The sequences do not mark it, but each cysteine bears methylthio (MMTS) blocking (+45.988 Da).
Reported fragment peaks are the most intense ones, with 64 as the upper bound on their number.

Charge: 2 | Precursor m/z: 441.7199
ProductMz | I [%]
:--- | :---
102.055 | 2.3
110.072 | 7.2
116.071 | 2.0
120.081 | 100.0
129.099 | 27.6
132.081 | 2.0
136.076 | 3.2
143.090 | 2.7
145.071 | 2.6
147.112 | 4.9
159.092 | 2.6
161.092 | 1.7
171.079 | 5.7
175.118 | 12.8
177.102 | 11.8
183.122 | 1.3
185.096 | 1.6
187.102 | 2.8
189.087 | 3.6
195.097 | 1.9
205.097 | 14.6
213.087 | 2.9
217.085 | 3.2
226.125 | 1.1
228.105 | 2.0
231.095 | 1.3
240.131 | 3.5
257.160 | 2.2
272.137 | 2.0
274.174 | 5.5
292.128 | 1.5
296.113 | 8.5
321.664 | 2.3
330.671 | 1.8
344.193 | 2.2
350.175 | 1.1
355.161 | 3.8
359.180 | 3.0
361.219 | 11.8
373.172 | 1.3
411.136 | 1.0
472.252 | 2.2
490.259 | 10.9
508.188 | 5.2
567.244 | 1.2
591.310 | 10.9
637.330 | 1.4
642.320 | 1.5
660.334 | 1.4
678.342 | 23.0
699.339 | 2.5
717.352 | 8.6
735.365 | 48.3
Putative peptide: FGSTESVR
Conf.: 0.99
Close rivals: none in contention
Modifications: none
Chemical formula: C37H59N11O14
Precursor error: +1.1 ppm
Bonds covered: 6 of 7
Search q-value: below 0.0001
Neutral mass: 881.425 Da
Peak annotations: imm F = 120.08, y7 = 735.37, y6 = 678.34, b2 = 205.10, y1 = 175.12, a2 = 177.10, y3 = 361.22, y5 = 591.31, y4 = 490.26, y7-H2O = 717.35, int. ST = 189.09, y7-H2O²⁺ = 359.18, imm E = 102.06, y3-NH3 = 344.19, y2-NH3 = 257.16, y4-H2O = 472.25, y6-H2O²⁺ = 330.67, int. ST-CO = 161.09, b3 = 292.13, y6-H2O = 660.33

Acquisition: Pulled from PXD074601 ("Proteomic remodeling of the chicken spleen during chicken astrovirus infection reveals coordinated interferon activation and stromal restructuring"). The sample derives from Gallus gallus. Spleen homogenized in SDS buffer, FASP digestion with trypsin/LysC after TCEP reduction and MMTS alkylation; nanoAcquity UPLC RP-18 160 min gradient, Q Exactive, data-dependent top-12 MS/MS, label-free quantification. Conditions of this sample: strain: specific-pathogen-free White Leghorn; material: spleen; time: 4 days post-infection. Digest: trypsin. Analysis was carried out on Q Exactive.